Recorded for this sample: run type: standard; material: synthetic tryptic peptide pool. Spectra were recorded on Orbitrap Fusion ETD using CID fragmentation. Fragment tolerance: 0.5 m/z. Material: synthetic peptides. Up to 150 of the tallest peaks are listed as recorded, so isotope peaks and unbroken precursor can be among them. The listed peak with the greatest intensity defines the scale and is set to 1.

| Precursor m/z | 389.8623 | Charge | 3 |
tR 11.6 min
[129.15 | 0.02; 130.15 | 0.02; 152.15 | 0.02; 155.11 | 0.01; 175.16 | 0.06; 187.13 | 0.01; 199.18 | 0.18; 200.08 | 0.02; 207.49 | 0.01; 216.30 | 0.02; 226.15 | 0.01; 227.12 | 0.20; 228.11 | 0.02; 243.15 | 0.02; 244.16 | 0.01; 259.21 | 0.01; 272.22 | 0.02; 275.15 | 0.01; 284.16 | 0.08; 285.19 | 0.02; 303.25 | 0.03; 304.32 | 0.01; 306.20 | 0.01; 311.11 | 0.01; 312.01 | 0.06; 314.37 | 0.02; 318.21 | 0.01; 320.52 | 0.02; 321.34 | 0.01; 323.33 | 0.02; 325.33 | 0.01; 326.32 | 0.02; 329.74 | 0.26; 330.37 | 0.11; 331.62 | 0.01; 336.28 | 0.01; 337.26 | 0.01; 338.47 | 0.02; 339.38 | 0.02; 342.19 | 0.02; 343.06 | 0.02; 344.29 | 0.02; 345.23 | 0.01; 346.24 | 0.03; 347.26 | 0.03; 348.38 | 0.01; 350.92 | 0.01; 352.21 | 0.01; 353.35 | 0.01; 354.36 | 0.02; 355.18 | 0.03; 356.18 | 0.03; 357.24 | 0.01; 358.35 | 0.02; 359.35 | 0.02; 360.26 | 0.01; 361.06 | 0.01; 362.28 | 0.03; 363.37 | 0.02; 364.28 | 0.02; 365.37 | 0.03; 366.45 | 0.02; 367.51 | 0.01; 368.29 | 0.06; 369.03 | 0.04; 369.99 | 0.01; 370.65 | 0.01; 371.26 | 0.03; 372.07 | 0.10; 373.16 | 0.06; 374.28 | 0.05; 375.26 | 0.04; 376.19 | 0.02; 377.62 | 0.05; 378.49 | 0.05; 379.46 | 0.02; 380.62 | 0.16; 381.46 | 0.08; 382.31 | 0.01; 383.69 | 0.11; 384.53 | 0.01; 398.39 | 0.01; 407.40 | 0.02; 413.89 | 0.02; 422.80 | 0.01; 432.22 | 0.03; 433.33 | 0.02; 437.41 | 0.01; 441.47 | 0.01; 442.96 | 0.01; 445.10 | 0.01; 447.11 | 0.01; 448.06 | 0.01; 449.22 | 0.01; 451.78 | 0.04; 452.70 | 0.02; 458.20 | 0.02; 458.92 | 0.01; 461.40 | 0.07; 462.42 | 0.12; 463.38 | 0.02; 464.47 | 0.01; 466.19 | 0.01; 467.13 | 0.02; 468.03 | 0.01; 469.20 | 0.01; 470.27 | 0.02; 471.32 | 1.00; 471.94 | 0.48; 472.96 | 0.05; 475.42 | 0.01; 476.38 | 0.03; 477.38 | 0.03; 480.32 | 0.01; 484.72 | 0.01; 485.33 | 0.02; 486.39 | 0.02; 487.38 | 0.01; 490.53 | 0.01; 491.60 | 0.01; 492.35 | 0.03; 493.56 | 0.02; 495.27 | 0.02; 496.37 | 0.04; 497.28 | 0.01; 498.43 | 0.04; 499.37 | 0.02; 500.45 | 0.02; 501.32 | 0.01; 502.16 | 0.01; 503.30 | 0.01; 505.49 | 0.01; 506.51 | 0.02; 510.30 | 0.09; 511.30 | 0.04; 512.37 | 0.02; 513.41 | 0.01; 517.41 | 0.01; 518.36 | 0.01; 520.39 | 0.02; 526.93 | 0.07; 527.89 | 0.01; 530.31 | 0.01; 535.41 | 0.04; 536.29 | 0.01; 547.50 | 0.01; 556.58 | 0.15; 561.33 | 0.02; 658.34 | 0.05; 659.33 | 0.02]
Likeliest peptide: PEPGEPEERK
Posterior probability: 99%
PTMs: none; Molecular formula: C49H78N14O19; Cleavages seen: 4 of 9; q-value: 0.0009; Observed mass: 1166.565 Da
Peak assignments: a2 at 199.18, b2 at 227.12, y2 at 303.25, y5++ at 329.74, y3 at 432.22, y8-H2O++ at 462.42, y8++ at 471.32, b5 at 510.30, y5 at 658.34, y5 iso1 at 659.33